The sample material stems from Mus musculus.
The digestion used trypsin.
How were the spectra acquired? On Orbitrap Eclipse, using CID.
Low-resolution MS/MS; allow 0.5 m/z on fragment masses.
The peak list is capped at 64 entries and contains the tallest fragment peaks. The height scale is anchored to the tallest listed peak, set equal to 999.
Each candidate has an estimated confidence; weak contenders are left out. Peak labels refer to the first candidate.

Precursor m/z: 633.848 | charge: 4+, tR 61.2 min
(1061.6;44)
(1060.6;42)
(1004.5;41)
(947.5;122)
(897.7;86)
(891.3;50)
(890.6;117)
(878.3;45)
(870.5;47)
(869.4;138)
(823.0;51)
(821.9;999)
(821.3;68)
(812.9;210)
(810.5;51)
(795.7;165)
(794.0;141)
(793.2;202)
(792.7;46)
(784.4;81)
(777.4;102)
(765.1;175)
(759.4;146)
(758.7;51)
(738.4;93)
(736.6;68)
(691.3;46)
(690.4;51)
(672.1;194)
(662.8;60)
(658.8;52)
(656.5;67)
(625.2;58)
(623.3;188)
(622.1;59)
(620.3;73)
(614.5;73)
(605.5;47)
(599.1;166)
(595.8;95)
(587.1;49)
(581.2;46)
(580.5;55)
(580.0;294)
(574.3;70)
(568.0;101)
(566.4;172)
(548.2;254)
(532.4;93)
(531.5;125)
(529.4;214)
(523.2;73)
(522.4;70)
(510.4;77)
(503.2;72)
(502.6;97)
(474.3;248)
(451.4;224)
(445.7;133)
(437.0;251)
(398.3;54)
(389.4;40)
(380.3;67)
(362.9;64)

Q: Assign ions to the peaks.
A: 821.9 (y11++); 451.4 (y1); 529.4 (y10+++); 812.9 (y11-H2O++); 672.1 (y7++); 623.3 (y3); 765.1 (y9++); 566.4 (y2); 759.4 (b5-H2O); 869.4 (b12++ or y12-H2O++); 531.5 (b9++); 947.5 (b7); 890.6 (b6); 777.4 (b5); 595.8 (b10++); 738.4 (y4); 784.4 (y10-H2O++); 522.4 (b9-H2O++); 736.6 (y8++); 398.3 (y5++); 690.4 (b4); 1061.6 (b9)

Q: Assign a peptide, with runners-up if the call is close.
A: (tmtpro)-NLTGSLGGGEDK(tmtpro)GDGDK(tmtpro) (99%)

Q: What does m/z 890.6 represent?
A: The peak at m/z 890.6 belongs to b6, i.e. the first 6 residues (NLTGSL), charge 1+.

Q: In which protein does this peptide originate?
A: Complexin-3 (Cplx3, Q8R1B5), residues 15 to 31.

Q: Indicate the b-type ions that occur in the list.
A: b4, b5, b6, b7, b9 and b10.

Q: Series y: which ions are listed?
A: y1, y2, y3, y4, y5, y7, y8, y9, y10 and y11.